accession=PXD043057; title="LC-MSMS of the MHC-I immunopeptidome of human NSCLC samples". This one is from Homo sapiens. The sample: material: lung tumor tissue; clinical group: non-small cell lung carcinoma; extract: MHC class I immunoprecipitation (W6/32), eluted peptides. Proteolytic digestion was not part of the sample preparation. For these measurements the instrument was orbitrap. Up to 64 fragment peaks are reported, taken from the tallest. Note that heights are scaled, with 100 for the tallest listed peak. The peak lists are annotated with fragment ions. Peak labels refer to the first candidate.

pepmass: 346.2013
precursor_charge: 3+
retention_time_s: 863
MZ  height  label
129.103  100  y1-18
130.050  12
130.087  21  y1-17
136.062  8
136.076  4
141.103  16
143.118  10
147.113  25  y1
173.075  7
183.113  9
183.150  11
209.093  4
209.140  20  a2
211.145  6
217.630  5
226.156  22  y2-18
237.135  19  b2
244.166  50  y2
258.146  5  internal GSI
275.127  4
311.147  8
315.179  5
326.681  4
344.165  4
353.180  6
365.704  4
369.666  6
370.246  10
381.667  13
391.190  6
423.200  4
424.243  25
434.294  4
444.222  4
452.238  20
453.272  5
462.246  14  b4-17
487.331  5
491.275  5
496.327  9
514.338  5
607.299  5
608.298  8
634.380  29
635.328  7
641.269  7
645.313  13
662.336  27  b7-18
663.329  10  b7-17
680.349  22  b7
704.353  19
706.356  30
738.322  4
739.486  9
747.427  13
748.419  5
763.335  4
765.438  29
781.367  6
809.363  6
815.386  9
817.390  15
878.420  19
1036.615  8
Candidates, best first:
1. HVKNGGSIPK	strong, 90%
PTMs: none | Bonds covered: 4 of 9 | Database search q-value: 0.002 | Protein: CGG triplet repeat-binding protein 1 (CGGBP1, Q9UFW8) | Location: 133-142 | Observed mass: 1035.582 Da | Residues the ladder does not order: H1-V2, K3-S7